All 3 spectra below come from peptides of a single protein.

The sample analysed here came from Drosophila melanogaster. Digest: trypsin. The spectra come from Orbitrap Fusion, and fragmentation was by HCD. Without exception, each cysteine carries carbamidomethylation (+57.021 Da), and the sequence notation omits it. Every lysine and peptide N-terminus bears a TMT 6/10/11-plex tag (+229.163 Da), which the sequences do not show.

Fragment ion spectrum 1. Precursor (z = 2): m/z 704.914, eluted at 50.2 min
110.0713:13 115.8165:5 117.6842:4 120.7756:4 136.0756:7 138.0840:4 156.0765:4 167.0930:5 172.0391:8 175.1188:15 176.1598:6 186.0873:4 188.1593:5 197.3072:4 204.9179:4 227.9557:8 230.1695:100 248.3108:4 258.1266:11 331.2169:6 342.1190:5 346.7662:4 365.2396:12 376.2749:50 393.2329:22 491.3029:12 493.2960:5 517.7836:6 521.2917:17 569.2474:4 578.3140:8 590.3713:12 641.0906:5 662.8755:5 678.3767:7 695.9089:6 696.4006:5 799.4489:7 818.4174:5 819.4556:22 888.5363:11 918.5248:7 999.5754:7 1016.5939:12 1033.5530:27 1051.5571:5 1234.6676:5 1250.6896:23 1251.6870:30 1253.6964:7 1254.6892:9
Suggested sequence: YQGQIVDK, 99%
Fragment matches:
136.0756 immonium Y
186.0873 internal QG
230.1695 cleaved tag
365.2396 a1
376.2749 y1
393.2329 b1
491.3029 y2
493.2960 a2
521.2917 b2
578.3140 b3
590.3713 y3
695.9089 precursor-18^2
696.4006 precursor-17^2
819.4556 b5
888.5363 y6
918.5248 b6
999.5754 y7-17
1016.5939 y7
1033.5530 b7

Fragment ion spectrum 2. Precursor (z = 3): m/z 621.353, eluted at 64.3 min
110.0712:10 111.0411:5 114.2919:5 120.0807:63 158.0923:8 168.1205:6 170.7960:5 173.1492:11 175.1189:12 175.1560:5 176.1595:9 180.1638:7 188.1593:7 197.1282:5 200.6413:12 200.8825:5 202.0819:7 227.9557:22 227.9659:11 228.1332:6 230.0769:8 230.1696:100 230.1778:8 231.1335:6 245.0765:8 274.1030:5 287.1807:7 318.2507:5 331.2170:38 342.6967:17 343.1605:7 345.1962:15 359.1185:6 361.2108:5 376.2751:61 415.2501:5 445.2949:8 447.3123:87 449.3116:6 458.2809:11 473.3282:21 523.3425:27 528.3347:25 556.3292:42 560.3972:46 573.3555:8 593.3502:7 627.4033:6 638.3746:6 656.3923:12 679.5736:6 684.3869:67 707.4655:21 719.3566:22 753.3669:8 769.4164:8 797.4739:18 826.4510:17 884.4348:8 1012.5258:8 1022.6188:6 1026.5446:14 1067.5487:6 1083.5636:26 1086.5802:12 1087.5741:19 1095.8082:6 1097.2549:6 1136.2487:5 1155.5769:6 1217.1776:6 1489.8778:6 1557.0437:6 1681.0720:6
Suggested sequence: TPQQLNDEFIAK, 99%
Fragment matches:
120.0807 immonium F
202.0819 internal ND-28
228.1332 internal LN
230.0769 internal ND
230.1696 cleaved tag
245.0765 internal DE
331.2170 b1
343.1605 internal LND
359.1185 internal NDE
376.2751 y1
447.3123 y2
528.3347 a3
556.3292 b3
560.3972 y3
656.3923 a4
684.3869 b4
707.4655 y4
797.4739 b5
1026.5446 b7
1155.5769 b8

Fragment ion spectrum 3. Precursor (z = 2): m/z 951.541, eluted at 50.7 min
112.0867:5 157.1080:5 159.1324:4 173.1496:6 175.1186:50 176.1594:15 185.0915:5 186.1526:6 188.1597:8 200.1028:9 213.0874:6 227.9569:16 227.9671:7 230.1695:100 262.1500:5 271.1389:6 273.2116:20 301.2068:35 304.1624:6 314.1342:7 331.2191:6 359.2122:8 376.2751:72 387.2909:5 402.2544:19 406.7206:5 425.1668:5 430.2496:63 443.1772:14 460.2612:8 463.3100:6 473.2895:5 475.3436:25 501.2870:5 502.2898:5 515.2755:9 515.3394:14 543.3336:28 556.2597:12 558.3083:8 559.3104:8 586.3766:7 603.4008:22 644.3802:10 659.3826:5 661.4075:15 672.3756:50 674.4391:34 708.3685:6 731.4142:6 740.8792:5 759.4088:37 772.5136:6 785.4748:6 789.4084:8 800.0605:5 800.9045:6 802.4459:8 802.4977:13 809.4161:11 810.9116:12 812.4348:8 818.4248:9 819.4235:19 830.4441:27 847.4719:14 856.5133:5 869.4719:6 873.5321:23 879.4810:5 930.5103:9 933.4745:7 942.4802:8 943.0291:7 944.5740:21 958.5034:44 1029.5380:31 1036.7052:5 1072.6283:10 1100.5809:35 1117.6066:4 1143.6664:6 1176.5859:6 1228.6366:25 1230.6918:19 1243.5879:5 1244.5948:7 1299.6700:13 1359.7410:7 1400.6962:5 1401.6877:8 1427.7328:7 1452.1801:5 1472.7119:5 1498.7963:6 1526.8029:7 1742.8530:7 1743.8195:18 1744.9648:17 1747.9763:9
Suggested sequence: AELESAQAAQAQVK, 99%
Fragment matches:
200.1028 internal AQ
230.1695 cleaved tag
271.1389 internal AQA
273.2116 a1
301.2068 b1
376.2751 y1
402.2544 a2
430.2496 b2
475.3436 y2
515.3394 a3
543.3336 b3
586.3766 y3-17
603.4008 y3
644.3802 a4
672.3756 b4
674.4391 y4
731.4142 a5
759.4088 b5
785.4748 y5-17
802.4459 a6
802.4977 y5
812.4348 b6-18
830.4441 b6
856.5133 y6-17
873.5321 y6
930.5103 a7
943.0291 precursor-17^2
944.5740 y7
958.5034 b7
1029.5380 b8
1072.6283 y8
1100.5809 b9
1143.6664 y9
1228.6366 b10
1230.6918 y10
1299.6700 b11
1359.7410 y11
1427.7328 b12
1498.7963 a13
1526.8029 b13

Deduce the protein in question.
N(Alpha)-acetyltransferase 15/16, isoform A (Naa15-16, Q9VWI2).

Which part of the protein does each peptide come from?
YQGQIVDK (216-223), AELESAQAAQAQVK (609-622), TPQQLNDEFIAK (753-764).

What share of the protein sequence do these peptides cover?
Coverage 4% (34/890 residues).